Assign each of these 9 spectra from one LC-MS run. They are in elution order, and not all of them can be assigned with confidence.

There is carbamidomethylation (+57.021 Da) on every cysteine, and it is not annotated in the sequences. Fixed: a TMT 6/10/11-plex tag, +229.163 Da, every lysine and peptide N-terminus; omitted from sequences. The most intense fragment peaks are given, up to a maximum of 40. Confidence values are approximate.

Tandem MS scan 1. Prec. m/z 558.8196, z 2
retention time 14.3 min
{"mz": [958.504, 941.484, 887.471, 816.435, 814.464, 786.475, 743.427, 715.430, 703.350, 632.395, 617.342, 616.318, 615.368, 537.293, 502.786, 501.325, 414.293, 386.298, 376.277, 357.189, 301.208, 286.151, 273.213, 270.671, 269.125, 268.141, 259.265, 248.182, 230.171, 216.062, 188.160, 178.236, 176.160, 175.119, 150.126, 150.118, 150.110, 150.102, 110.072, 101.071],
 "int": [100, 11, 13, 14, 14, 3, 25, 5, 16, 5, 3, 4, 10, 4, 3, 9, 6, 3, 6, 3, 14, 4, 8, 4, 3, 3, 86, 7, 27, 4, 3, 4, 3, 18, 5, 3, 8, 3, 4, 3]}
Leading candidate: ALSGGQAQR
ID confidence: 99%
Modifications: only the fixed ones
Chemical formula: C43[13C]4H82N15[15N]O15
Precursor error: -0.3 ppm
Explained peaks: 101.071 (immonium Q), 175.119 (y1), 230.171 (whole tag), 273.213 (a1), 286.151 (y2-NH3), 301.208 (b1), 357.189 (y3-NH3), 386.298 (a2), 414.293 (b2), 501.325 (b3), 615.368 (b5), 616.318 (y6), 703.350 (y7), 715.430 (a6), 743.427 (b6), 814.464 (b7), 816.435 (y8)

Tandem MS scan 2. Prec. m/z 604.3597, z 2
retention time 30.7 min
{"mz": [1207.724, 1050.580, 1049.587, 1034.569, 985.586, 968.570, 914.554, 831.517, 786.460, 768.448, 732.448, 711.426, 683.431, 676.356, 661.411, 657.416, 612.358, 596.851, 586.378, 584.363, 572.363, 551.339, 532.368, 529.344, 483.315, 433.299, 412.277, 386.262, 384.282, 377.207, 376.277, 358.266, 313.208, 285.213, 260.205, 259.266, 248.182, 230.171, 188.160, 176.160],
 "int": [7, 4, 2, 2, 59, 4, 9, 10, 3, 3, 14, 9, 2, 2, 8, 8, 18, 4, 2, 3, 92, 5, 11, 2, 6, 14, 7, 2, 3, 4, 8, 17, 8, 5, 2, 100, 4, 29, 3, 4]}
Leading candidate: M(+15.99)VAEVGK
ID confidence: 90%
Modifications: oxidation on M1
Chemical formula: C47[13C]8H96N10[15N]2O15S
Precursor error: +0.0 ppm
Explained peaks: 230.171 (whole tag), 358.266 (y1-H2O), 376.277 (y1), 377.207 (b1), 412.277 (b2-CH4SO), 433.299 (y2), 483.315 (b3-CH4SO), 532.368 (y3), 572.363 (parent-CH4SO^2+), 612.358 (b4-CH4SO), 661.411 (y4), 676.356 (b4), 711.426 (b5-CH4SO), 732.448 (y5), 768.448 (b6-CH4SO), 831.517 (y6), 1207.724 (parent)

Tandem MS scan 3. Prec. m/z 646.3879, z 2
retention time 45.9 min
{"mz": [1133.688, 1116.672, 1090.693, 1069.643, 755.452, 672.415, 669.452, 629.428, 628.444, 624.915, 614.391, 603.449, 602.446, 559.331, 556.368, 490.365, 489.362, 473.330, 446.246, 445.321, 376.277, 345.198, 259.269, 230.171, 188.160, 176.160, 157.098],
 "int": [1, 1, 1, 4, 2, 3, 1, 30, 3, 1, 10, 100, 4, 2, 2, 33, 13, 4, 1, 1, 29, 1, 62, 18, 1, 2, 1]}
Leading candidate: DTLLM(+15.99)PK
ID confidence: 90%
Modifications: oxidation on M5
Chemical formula: C52[13C]8H104N10[15N]2O16S
Precursor error: -0.8 ppm
Explained peaks: 230.171 (whole tag), 345.198 (b1), 376.277 (y1), 446.246 (b2), 473.330 (y2), 556.368 (y3-CH4SO), 559.331 (b3), 614.391 (parent-CH4SO^2+), 669.452 (y4-CH4SO), 672.415 (b4), 755.452 (b5-CH4SO)

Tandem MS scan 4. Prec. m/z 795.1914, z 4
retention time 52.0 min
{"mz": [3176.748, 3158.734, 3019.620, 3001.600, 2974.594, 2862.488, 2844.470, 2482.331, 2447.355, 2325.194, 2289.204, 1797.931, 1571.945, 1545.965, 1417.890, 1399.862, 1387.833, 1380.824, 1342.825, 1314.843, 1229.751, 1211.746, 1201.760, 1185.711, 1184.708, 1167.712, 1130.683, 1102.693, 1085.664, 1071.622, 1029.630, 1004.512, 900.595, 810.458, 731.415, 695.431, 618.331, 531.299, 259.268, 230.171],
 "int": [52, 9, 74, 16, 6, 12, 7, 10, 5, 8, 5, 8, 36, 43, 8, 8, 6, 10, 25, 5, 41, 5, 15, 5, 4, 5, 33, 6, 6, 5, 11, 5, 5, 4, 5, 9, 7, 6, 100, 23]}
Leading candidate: ATESISGETYGKDNVKDTAFK
ID confidence: 90%
Modifications: only the fixed ones
Chemical formula: C129[13C]16H233N29[15N]4O45
Precursor error: -0.4 ppm
Explained peaks: 230.171 (whole tag), 531.299 (b3), 618.331 (b4), 695.431 (y4), 731.415 (b5), 810.458 (y5), 1004.512 (b8), 1167.712 (y6), 1380.824 (y8), 1797.931 (b13), 2447.355 (y16)

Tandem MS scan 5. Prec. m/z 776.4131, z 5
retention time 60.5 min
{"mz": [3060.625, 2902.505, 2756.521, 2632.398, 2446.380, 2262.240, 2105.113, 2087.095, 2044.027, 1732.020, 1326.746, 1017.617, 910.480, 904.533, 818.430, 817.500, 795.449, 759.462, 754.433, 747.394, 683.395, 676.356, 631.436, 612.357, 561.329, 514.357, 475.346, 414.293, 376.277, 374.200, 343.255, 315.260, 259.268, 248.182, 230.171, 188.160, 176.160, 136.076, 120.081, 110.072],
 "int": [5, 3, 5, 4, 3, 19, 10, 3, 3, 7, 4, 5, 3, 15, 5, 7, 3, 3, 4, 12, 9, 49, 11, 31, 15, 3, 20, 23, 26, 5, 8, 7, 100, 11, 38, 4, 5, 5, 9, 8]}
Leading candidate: LAM(+15.99)DAASSEFYNKEDGKYHLSGEGVVK
ID confidence: 99%
Modifications: oxidation on M3
Chemical formula: C161[13C]16H277N37[15N]4O53S
Precursor error: -2.3 ppm
Explained peaks: 110.072 (immonium H), 120.081 (immonium F), 136.076 (immonium Y), 230.171 (whole tag), 315.260 (a1), 343.255 (b1), 376.277 (y1), 414.293 (b2), 475.346 (y2), 561.329 (b3), 612.357 (b4-CH4SO), 631.436 (y4), 676.356 (b4), 683.395 (b5-CH4SO), 747.394 (b5), 754.433 (b6-CH4SO), 817.500 (y6), 818.430 (b6), 904.533 (y7), 1017.617 (y8), 1732.020 (y12), 3060.625 (y21)

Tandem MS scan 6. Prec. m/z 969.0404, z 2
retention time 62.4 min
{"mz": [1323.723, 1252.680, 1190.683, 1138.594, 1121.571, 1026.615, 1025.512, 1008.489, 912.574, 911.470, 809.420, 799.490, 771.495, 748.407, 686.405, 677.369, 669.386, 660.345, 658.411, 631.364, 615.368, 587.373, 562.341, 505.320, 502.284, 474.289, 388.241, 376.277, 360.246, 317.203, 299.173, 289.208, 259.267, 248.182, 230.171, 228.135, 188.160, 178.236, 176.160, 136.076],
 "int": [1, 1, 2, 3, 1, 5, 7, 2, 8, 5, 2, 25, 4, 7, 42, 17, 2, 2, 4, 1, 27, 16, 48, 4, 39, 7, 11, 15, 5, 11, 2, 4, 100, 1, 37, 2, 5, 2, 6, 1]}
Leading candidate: SANIALINYADGEK
ID confidence: 99%
Modifications: only the fixed ones
Chemical formula: C80[13C]8H143N19[15N]2O27
Precursor error: -0.5 ppm
Explained peaks: 136.076 (immonium Y), 228.135 (int NI), 230.171 (whole tag), 289.208 (a1), 299.173 (int ANI), 317.203 (b1), 360.246 (a2), 376.277 (y1), 388.241 (b2), 474.289 (a3), 502.284 (b3), 505.320 (y2), 562.341 (y3), 587.373 (a4), 615.368 (b4), 658.411 (a5), 660.345 (y4-NH3), 669.386 (b5-NH3), 677.369 (y4), 686.405 (b5), 748.407 (y5), 771.495 (a6), 799.490 (b6), 911.470 (y6), 912.574 (b7), 1008.489 (y7-NH3), 1025.512 (y7), 1026.615 (b8), 1121.571 (y8-NH3), 1138.594 (y8)

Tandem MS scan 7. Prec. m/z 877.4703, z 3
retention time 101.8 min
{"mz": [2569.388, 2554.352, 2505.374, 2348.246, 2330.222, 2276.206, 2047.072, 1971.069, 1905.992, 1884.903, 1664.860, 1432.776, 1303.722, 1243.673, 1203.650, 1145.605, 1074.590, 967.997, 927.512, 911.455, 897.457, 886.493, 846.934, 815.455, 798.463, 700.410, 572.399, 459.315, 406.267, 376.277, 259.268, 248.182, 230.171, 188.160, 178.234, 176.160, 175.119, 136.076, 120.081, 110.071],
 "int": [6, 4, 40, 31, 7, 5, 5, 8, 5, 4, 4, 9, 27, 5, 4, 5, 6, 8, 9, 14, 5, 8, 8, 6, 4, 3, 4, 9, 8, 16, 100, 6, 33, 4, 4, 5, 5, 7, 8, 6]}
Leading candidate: EVLENALIDYPGTLLFVSHDR
ID confidence: 60%
Explained peaks: 110.071 (immonium H), 120.081 (immonium F), 136.076 (immonium Y), 175.119 (y1), 230.171 (whole tag), 700.410 (b4)

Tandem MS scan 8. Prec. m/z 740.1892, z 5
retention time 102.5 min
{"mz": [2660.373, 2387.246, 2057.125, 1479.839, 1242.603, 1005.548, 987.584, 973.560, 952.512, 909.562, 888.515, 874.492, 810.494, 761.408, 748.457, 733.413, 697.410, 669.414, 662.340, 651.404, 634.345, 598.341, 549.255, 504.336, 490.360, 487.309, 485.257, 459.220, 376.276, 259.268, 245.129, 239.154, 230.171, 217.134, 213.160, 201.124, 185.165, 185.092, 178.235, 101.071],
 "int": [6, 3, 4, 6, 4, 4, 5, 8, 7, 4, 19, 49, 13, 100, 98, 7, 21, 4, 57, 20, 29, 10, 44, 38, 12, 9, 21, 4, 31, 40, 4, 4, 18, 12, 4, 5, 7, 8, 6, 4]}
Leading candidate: GM(+15.99)DIVIVTTANTDEEARELLTQVGM(+15.99)PFQK
ID confidence: 90%
Modifications: oxidation on M2 and oxidation on M25
Chemical formula: C154[13C]8H268N38[15N]2O53S2
Precursor error: -1.6 ppm
Explained peaks: 101.071 (immonium Q), 185.165 (int IV-CO), 201.124 (int VT), 213.160 (int IV), 217.134 (int PF-CO), 230.171 (whole tag), 245.129 (int PF), 376.276 (y1), 485.257 (b3-CH4SO), 487.309 (y2-NH3), 504.336 (y2), 549.255 (b3), 598.341 (b4-CH4SO), 634.345 (a4), 651.404 (y3), 662.340 (b4), 697.410 (b5-CH4SO), 733.413 (a5), 748.457 (y4), 761.408 (b5), 810.494 (b6-CH4SO), 874.492 (b6), 888.515 (y6-CH4SO), 909.562 (b7-CH4SO), 952.512 (y6), 973.560 (b7), 987.584 (y7-CH4SO), 2057.125 (y16-CH4SO), 2387.246 (y19-CH4SO), 2660.373 (y22-CH4SO)

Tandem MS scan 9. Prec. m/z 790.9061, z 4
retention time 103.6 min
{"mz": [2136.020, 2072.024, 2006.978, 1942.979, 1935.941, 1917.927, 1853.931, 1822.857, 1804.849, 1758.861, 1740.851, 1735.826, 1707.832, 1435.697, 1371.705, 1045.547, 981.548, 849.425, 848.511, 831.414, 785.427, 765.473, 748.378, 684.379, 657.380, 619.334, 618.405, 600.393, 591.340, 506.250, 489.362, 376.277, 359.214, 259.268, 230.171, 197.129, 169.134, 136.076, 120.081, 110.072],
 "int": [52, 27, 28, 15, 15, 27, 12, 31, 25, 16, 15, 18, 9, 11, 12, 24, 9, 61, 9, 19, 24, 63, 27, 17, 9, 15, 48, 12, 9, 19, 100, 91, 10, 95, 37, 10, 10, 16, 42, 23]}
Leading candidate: EM(+15.99)IETPVQFDYHSIAELM(+15.99)FELK
ID confidence: 99%
Modifications: oxidation on M2 and oxidation on M18
Chemical formula: C138[13C]8H224N28[15N]2O43S2
Precursor error: +1.2 ppm
Explained peaks: 110.072 (immonium H), 120.081 (immonium F), 136.076 (immonium Y), 169.134 (int PV-CO), 197.129 (int PV), 230.171 (whole tag), 359.214 (b1), 376.277 (y1), 489.362 (y2), 506.250 (b2), 591.340 (a3), 600.393 (y3-H2O), 618.405 (y3), 619.334 (b3), 684.379 (b4-CH4SO), 748.378 (b4), 765.473 (y4), 785.427 (b5-CH4SO), 831.414 (b5-H2O), 848.511 (y5-CH4SO), 849.425 (b5), 981.548 (b7-CH4SO), 1045.547 (b7), 1371.705 (b10-CH4SO), 1435.697 (b10), 1707.832 (a12), 1735.826 (b12), 1758.861 (b13-CH4SO), 1804.849 (b13-H2O), 1822.857 (b13), 1917.927 (b14-H2O), 1935.941 (b14), 1942.979 (b15-CH4SO), 2006.978 (b15), 2072.024 (b16-CH4SO), 2136.020 (b16)

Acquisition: Sample origin: Bacillus subtilis PY79. Spores lysed in 8 M urea, reduced with TCEP, alkylated with chloroacetamide, digested with LysC and trypsin, C18 desalted, TMT10plex labelled, high-pH reversed-phase fractionated into 8 fractions; nano-UPLC C18 with Orbitrap Fusion Lumos HCD data-dependent acquisition. The sample: strain: PY79; material: mature spores; extract: high pH reversed-phase peptide fraction; fraction: 4. Peptides were produced with trypsin as the protease.